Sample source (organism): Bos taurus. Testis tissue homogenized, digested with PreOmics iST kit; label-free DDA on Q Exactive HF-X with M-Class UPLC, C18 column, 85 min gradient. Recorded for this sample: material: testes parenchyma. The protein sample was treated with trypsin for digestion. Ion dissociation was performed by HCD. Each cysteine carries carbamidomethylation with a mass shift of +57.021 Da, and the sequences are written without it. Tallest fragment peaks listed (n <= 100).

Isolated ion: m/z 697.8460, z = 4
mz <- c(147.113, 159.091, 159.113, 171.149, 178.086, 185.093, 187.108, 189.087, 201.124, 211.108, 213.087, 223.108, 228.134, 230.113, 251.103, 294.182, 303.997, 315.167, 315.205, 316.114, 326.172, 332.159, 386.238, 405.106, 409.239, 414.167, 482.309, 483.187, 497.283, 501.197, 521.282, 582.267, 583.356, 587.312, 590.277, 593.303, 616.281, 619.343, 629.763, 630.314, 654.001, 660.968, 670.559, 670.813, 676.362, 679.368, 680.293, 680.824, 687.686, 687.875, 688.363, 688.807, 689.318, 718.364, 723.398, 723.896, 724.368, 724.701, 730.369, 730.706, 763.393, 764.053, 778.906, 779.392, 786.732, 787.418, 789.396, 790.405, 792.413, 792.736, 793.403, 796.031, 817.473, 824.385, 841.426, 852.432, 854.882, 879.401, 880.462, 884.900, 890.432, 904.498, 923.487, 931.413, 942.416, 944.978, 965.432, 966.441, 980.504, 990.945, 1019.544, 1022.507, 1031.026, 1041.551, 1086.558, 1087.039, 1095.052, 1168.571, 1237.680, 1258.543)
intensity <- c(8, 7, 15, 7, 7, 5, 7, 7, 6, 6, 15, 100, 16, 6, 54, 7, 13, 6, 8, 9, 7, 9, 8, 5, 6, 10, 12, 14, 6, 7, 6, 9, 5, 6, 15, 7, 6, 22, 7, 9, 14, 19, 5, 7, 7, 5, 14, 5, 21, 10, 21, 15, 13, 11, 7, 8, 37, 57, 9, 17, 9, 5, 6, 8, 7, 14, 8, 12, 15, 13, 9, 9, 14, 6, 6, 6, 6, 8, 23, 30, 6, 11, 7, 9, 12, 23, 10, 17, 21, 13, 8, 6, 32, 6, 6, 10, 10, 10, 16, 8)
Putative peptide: SYYSVQTAEWQAHPVHSPHTPLPR (confidence 99%)
Modifications: none | Chemical formula: C127H182N36O36 | Precursor error: +1.1 ppm | Matched intensity: 50% | Protein match: Prenylcysteine oxidase 1-like (PCYOX1L, Q0P5H1) | Species: Bos taurus | Observed mass: 2787.355 Da | Order not fixed by the main ion series: S1-Y2, P14-V15, P18-H19, P21-R24
Interpreted peaks: a(2) 223.108; b(2) 251.103; y(18)^2+ 1031.026; y(15)^2+ 880.462; y(16)^2+ 944.978; y(11)^2+ 619.343; y(17)^2+ 980.504; y(18)^3+ 687.686; y(19)^3+ iso1 730.706; internal VQ 228.134; y(11) 1237.680; internal SV-CO 159.113; y(21)^3+ 792.413; y(14)^2+ 787.418; b(4)-H2O 483.187; y(17)^3+ 654.001; y(7) 817.473; y(4) 482.309; y(8) 904.498; y(19)^2+ 1095.052; b(3) 414.167; y(12)^2+ 687.875; b(5)-H2O 582.267; y(20)^3+ 763.393; y(19)^3+ 730.369; y(16)^3+ 630.314; y(13)^2+ iso1 723.896; internal SV 187.108; b(4) 501.197; immonium W 159.091; y(13)^2+ 723.398; y(19)-NH3^2+ 1086.558; y(9) 1041.551; y(14)-NH3^2+ 778.906; y(7)^2+ 409.239; y(9)^2+ 521.282; internal QT 230.113; y(18)-NH3^2+ 1022.507; y(15)^3+ 587.312; internal SVQ 315.167; y(5) 583.356; y(12)-NH3^2+ 679.368; internal SP 185.093
Probable co-eluting peptide: IPDPDAVKPDDWDEDAPAK, charge 3, m/z 698.66; its peaks: y(1) 147.113; y(3) 315.205; b(3) 326.172; y(4) 386.238; y(8) 931.413